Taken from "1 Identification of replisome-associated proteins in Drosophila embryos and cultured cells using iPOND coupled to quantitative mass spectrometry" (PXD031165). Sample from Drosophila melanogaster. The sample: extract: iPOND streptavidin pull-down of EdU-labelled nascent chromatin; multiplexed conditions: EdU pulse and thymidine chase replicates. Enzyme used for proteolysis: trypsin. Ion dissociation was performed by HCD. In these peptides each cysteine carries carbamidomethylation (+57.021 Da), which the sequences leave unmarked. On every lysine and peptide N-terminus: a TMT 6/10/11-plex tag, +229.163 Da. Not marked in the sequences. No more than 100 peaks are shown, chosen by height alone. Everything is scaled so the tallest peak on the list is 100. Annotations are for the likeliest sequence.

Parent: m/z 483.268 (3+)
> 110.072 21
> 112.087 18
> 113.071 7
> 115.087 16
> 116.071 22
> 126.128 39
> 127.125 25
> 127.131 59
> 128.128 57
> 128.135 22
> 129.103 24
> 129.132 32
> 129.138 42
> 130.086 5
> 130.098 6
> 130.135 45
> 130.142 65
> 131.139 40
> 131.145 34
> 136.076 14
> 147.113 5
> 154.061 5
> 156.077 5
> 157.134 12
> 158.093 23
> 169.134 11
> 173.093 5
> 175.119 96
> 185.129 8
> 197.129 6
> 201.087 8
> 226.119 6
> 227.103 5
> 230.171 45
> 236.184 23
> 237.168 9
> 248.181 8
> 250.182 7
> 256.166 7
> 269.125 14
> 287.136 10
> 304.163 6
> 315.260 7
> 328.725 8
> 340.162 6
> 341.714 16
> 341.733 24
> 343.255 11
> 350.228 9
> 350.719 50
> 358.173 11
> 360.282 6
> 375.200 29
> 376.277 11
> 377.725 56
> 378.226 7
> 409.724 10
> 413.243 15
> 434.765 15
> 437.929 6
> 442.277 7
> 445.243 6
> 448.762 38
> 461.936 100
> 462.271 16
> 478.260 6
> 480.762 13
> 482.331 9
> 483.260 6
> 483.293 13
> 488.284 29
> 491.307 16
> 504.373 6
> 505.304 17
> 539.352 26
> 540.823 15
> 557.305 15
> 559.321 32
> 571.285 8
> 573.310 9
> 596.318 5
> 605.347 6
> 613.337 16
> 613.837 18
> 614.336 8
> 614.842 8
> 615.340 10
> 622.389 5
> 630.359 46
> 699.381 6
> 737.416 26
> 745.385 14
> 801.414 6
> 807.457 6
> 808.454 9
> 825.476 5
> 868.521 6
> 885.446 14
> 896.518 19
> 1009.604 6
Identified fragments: y1 +R (175.119) | y2 +E (304.163) | y3 +A (375.200) | y4 +L (488.284) | y5 +A (559.321) | y6 +A (630.359) | y7 +D (745.385) | b1 +L (343.255) | b2^2 +R (250.182) | b5^2 +GM(ox)D (409.724) | b6^2 +A (445.243) | b7^2 +A (480.762) | y1-NH3 (158.093) | y2-NH3 (287.136) | y3-NH3 (358.173) | y6-NH3 (613.337) | y9-CH4SO (885.446) | b3-NH3 (539.352) | b5-NH3 (801.414) | b6-CH4SO (825.476) | b7-CH4SO (896.518) | b8-CH4SO (1009.604) | a1 (315.260) | p-CH4SO^3 (461.936) | int(AAL) (256.166) | imm(R-NH3) (112.087) | cleaved tag (230.171) | reporter ion (126.128) | reporter ion (127.125) | reporter ion (127.131) | reporter ion (128.128) | reporter ion (128.135) | reporter ion (129.132) | reporter ion (129.138) | reporter ion (130.135) | reporter ion (130.142) | reporter ion (131.139) | reporter ion (131.145) | p-CH4SO^3 M+1 (462.271) | y6-NH3 M+1 (614.336)
Rank 1: LRGM(ox)DAALAER (high)
Mods: oxidation on M4 | Formula: C57[13C]4H107N18[15N]O19S | Explained intensity: 60% | Cleavages seen: 9 of 10 | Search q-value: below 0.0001 | Observed mass: 1446.782 Da | Stretches of unproven order: G3-M4